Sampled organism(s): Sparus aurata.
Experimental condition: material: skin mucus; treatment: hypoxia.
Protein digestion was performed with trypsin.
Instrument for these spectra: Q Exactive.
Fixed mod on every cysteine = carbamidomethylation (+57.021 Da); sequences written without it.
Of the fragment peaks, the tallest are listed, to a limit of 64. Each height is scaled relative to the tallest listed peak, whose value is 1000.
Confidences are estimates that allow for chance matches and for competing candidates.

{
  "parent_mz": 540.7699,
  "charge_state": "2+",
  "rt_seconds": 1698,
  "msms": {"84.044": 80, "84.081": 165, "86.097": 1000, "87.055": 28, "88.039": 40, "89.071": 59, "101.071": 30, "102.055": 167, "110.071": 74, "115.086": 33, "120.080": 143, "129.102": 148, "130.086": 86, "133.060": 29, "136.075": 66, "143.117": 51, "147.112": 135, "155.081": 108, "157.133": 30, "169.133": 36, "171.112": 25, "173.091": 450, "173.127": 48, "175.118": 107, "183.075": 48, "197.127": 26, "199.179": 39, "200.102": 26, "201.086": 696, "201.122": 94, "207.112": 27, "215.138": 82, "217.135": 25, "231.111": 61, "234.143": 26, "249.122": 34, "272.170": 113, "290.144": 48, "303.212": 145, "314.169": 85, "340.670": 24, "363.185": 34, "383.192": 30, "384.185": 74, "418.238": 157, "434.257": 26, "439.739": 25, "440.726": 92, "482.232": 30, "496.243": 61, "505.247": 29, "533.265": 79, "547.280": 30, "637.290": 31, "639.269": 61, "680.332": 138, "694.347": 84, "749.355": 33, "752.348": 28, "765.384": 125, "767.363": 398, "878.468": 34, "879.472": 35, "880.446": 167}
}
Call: AEISFDDRK
Chance of being right: 0.99
Calculated mass: 1079.5247 Da; Mass error: +0.5 ppm; Intensity explained: 74%; Cleavages seen: 8 of 8; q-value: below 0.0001; Protein: Filamin B (FLNB, A0A671XTP3); Measured neutral mass: 1079.525 Da; Order not fixed by the main ion series: none
Identified fragments: y1 at 147.112, y2 at 303.212, y3 at 418.238, y4 at 533.265, y5 at 680.332, y5²⁺ at 340.670, y6 at 767.363, y6²⁺ at 384.185, y7 at 880.446, y7²⁺ at 440.726, y8²⁺ at 505.247, b2 at 201.086, b3 at 314.169, y1-H2O at 129.102, y1-NH3 at 130.086, y6-H2O at 749.355, y8-H2O²⁺ at 496.243, b2-H2O at 183.075, b4-H2O at 383.192, a2 at 173.091, IS-CO internal at 173.127, IS internal at 201.122, Imm-E-H2O at 84.044, Imm-K-NH3 at 84.081, Imm-L/I at 86.097, Imm-D at 88.039, Imm-E at 102.055, Imm-F at 120.080